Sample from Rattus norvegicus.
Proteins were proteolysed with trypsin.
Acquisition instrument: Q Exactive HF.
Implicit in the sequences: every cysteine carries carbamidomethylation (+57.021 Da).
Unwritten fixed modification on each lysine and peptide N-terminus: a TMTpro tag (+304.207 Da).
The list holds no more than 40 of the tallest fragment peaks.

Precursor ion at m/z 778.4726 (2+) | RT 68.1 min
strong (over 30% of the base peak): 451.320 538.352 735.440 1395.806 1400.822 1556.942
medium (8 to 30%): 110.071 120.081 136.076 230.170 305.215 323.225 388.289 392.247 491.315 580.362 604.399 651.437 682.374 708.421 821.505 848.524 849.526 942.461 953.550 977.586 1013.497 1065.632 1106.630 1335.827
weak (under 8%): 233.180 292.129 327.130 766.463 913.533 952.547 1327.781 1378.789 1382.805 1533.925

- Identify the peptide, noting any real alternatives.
  SVIMLQEK
How sure: near certain

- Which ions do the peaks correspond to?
  451.320 (y1); 580.362 (y2); 708.421 (y3); 821.505 (y4); 952.547 (y5); 1065.632 (y6); 392.247 (b1); 491.315 (b2); 604.399 (b3); 735.440 (b4); 848.524 (b5); 305.215 (cleaved tag)

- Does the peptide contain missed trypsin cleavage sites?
  Zero missed sites.